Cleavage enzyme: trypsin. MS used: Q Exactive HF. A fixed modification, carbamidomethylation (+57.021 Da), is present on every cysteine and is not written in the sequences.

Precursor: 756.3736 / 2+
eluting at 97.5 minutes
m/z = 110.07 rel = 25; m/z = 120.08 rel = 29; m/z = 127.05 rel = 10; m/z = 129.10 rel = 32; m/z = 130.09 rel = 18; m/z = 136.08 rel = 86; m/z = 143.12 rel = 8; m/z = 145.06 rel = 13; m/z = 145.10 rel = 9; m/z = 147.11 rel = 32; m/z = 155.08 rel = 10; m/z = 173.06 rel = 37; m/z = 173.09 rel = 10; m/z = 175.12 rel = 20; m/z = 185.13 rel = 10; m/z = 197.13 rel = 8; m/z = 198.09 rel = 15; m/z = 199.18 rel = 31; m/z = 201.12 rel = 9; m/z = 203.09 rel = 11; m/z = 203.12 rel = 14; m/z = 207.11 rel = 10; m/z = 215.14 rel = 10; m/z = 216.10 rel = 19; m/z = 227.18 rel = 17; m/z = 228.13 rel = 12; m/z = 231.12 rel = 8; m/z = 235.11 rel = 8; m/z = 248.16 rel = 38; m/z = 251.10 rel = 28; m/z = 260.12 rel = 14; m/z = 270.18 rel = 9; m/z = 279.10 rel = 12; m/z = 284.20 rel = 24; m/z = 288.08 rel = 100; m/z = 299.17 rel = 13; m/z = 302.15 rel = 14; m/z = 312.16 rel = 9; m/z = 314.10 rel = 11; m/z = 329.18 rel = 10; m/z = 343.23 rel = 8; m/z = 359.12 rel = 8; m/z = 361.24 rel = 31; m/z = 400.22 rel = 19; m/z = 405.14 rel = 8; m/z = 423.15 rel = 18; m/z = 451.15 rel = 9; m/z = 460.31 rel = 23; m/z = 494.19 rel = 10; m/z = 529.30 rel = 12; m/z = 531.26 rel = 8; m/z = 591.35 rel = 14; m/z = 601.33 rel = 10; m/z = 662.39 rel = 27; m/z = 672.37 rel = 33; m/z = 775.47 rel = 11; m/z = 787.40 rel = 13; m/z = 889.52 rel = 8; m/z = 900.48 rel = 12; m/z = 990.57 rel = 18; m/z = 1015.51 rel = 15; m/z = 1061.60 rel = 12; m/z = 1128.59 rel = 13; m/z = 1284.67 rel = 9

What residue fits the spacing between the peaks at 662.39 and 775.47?
The spacing of 113.08 matches leucine or isoleucine (L/I), whose residue mass is 113.08.

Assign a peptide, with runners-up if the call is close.
N(+0.98)GDYATNIAMVLTK - 98%

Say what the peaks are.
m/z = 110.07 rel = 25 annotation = ?; m/z = 120.08 rel = 29 annotation = ?; m/z = 127.05 rel = 10 annotation = ?; m/z = 129.10 rel = 32 annotation = y(1)-H2O; m/z = 130.09 rel = 18 annotation = y(1)-NH3; m/z = 136.08 rel = 86 annotation = immonium Y; m/z = 143.12 rel = 8 annotation = ?; m/z = 145.06 rel = 13 annotation = a(2); m/z = 145.10 rel = 9 annotation = int(AT-CO); m/z = 147.11 rel = 32 annotation = y(1); m/z = 155.08 rel = 10 annotation = int(AT-H2O); m/z = 173.06 rel = 37 annotation = b(2); m/z = 173.09 rel = 10 annotation = int(AT); m/z = 175.12 rel = 20 annotation = ?; m/z = 185.13 rel = 10 annotation = int(IA); m/z = 197.13 rel = 8 annotation = int(LT-H2O); m/z = 198.09 rel = 15 annotation = int(TN-H2O); m/z = 199.18 rel = 31 annotation = ?; m/z = 201.12 rel = 9 annotation = ?; m/z = 203.09 rel = 11 annotation = int(AM); m/z = 203.12 rel = 14 annotation = int(MV-CO); m/z = 207.11 rel = 10 annotation = int(YA-CO); m/z = 215.14 rel = 10 annotation = int(LT); m/z = 216.10 rel = 19 annotation = int(TN); m/z = 227.18 rel = 17 annotation = ?; m/z = 228.13 rel = 12 annotation = int(NI); m/z = 231.12 rel = 8 annotation = int(MV); m/z = 235.11 rel = 8 annotation = int(YA); m/z = 248.16 rel = 38 annotation = y(2); m/z = 251.10 rel = 28 annotation = int(DY-CO); m/z = 260.12 rel = 14 annotation = ?; m/z = 270.18 rel = 9 annotation = ?; m/z = 279.10 rel = 12 annotation = int(DY); m/z = 284.20 rel = 24 annotation = ?; m/z = 288.08 rel = 100 annotation = b(3); m/z = 299.17 rel = 13 annotation = int(NIA); m/z = 302.15 rel = 14 annotation = int(AMV); m/z = 312.16 rel = 9 annotation = ?; m/z = 314.10 rel = 11 annotation = ?; m/z = 329.18 rel = 10 annotation = int(TNI); m/z = 343.23 rel = 8 annotation = y(3)-H2O; m/z = 359.12 rel = 8 annotation = ?; m/z = 361.24 rel = 31 annotation = y(3); m/z = 400.22 rel = 19 annotation = int(ATNI); m/z = 405.14 rel = 8 annotation = ?; m/z = 423.15 rel = 18 annotation = a(4); m/z = 451.15 rel = 9 annotation = b(4); m/z = 460.31 rel = 23 annotation = y(4); m/z = 494.19 rel = 10 annotation = ?; m/z = 529.30 rel = 12 annotation = ?; m/z = 531.26 rel = 8 annotation = ?; m/z = 591.35 rel = 14 annotation = y(5); m/z = 601.33 rel = 10 annotation = ?; m/z = 662.39 rel = 27 annotation = y(6); m/z = 672.37 rel = 33 annotation = ?; m/z = 775.47 rel = 11 annotation = y(7); m/z = 787.40 rel = 13 annotation = ?; m/z = 889.52 rel = 8 annotation = y(8); m/z = 900.48 rel = 12 annotation = ?; m/z = 990.57 rel = 18 annotation = y(9); m/z = 1015.51 rel = 15 annotation = ?; m/z = 1061.60 rel = 12 annotation = y(10); m/z = 1128.59 rel = 13 annotation = ?; m/z = 1284.67 rel = 9 annotation = ?

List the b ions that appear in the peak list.
b2, b3 and b4.

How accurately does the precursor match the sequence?
Expected m/z 756.3741; deviation -0.7 ppm.

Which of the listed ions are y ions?
y1, y2, y3, y4, y5, y6, y7, y8, y9 and y10.

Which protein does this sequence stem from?
Arginine--tRNA ligase (argS, Q932F6), residues 41 to 54.